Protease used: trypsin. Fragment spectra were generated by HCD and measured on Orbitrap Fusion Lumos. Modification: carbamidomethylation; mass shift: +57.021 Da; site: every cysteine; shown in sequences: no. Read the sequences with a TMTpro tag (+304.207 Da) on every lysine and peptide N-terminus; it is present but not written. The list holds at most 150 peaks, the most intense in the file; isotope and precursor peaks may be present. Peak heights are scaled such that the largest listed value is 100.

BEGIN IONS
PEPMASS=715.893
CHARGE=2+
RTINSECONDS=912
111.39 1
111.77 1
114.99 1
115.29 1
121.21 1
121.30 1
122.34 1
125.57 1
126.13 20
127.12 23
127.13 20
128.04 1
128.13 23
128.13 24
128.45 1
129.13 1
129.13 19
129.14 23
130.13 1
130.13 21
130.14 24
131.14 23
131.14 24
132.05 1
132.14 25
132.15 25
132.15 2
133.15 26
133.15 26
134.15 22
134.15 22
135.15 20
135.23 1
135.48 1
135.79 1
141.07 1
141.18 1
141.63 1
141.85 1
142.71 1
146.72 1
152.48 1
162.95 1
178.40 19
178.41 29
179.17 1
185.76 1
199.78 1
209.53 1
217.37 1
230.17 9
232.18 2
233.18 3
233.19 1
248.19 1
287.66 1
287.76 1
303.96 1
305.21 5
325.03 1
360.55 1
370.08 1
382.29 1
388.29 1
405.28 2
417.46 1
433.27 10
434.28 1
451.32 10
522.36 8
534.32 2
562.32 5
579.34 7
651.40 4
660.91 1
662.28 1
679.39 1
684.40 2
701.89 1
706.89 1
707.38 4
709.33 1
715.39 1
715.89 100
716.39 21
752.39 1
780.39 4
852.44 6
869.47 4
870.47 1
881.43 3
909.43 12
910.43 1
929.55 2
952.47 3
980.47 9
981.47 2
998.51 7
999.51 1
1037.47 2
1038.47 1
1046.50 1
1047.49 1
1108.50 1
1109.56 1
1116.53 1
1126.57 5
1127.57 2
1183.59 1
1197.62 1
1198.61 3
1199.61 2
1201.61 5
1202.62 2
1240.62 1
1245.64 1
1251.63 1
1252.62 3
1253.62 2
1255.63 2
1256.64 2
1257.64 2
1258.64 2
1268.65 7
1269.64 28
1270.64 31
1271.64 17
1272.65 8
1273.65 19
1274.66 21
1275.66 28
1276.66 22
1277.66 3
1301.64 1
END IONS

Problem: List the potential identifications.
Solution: QAM[+15.9949]EEAK
ID confidence: 0.90

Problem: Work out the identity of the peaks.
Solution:
126.13 reporter
127.12 reporter
127.13 reporter
128.13 reporter
128.13 reporter
129.13 reporter
129.13 reporter
129.14 reporter
130.13 reporter
130.13 reporter
130.14 reporter
131.14 reporter
131.14 reporter
132.14 reporter
132.15 reporter
132.15 reporter
133.15 reporter
133.15 reporter
134.15 reporter
134.15 reporter
135.15 reporter
305.21 intact tag
405.28 a1
433.27 b1
434.28 b1 M+1
451.32 y1
522.36 y2
651.40 y3
706.89 p-H2O^2
707.38 p-NH3^2
715.89 p^2
716.39 b4-CH4SO
752.39 a4
780.39 b4
881.43 a5
909.43 b5
910.43 b5 M+1
952.47 a6
980.47 b6
981.47 b6 M+1
998.51 y6
999.51 y6 M+1

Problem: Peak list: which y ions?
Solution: y1, y2, y3 and y6.